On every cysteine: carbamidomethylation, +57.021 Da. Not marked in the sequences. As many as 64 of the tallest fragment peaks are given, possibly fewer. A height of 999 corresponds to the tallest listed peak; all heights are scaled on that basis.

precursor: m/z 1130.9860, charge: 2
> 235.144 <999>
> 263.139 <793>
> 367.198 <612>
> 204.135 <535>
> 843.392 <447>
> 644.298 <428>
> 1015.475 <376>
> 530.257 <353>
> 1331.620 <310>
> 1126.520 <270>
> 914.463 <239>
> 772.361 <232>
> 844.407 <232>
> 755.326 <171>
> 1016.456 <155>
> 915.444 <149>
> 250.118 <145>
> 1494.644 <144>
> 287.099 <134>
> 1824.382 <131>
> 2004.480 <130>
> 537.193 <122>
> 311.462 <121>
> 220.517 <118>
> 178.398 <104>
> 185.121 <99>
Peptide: VYMSNGNYGMQTAAQNYYGK via the M+1 peak
Confidence: 90%
Not ruled out: none close
Calculated mass: 2258.9725 Da
Order not shown by the fragments: V1-Y2, M3-N7, G9-Q11, T12-A13, G19-K20
Peak identities: 204.135 [y2], 235.144 [a2], 263.139 [b2], 367.198 [y3], 530.257 [y4], 644.298 [y5], 755.326 [y6-NH3], 772.361 [y6], 843.392 [y7], 1015.475 [y9], 1126.520 [y10-NH3], 1331.620 [y12], 1494.644 [y13]

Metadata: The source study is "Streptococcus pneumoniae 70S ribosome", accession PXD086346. The sample material stems from Streptococcus pneumoniae TIGR4. Sample details: strain: TIGR4; material: purified 70S ribosome; genotype: wild type; extract: in-gel trypsin digest, three gel slices. Digestion was done with trypsin. Instrument of acquisition: Q Exactive HF.